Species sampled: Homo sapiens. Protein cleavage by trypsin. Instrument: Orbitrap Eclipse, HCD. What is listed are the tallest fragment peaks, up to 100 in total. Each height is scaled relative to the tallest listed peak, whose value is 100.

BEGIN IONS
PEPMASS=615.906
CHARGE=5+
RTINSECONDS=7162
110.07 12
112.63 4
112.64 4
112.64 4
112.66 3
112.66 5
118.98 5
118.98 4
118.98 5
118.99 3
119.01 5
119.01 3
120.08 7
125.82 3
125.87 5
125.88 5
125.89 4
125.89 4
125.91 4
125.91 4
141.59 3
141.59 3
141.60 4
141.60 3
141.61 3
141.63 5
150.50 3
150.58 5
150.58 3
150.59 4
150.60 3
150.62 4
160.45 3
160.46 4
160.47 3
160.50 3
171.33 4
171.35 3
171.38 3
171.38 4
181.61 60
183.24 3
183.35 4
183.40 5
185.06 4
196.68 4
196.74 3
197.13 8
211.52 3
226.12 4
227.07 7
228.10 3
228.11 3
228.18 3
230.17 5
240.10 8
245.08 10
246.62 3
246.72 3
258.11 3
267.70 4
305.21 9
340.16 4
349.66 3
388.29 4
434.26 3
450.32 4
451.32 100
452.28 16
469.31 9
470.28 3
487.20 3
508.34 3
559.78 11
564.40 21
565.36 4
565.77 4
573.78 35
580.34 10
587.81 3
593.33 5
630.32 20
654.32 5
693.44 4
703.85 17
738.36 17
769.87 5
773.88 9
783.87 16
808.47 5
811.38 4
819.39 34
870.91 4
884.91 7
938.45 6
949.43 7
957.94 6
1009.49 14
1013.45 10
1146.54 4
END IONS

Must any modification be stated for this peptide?
Yes (a TMTpro tag on the N-terminus, carbamidomethylation on C10 and a TMTpro tag on K20).

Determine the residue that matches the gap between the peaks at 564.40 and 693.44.
Measured gap 129.04 versus residue mass 129.04: a match to glutamate (E).

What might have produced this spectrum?
[TMTpro]-FQQDDAHIFC[Carbamidomethyl]AMEQIEDEIK[TMTpro] - high

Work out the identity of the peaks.
110.07 -> imm. H; 120.08 -> imm. F; 227.07 -> internal-ED-H2O; 240.10 -> internal-EQ-H2O; 245.08 -> internal-ED; 258.11 -> internal-EQ; 305.21 -> tag ion; 451.32 -> y_1; 452.28 -> b_1; 487.20 -> internal-IEDE; 564.40 -> y_2; 573.78 -> b_7 2+; 580.34 -> b_2; 630.32 -> b_8 2+; 693.44 -> y_3; 703.85 -> b_9 2+; 783.87 -> b_10 2+; 808.47 -> y_4; 819.39 -> b_11 2+; 884.91 -> b_12 2+; 938.45 -> b_5; 949.43 -> b_13 2+; 1009.49 -> b_6; 1013.45 -> b_14 2+; 1146.54 -> b_7

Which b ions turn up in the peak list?
b1, b2, b5, b6, b7, b8, b9, b10, b11, b12, b13 and b14.

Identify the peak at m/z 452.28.
That's b_1 at m/z 452.28, in other words the first residue (F), charge 1+.

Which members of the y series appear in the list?
y1, y2, y3 and y4.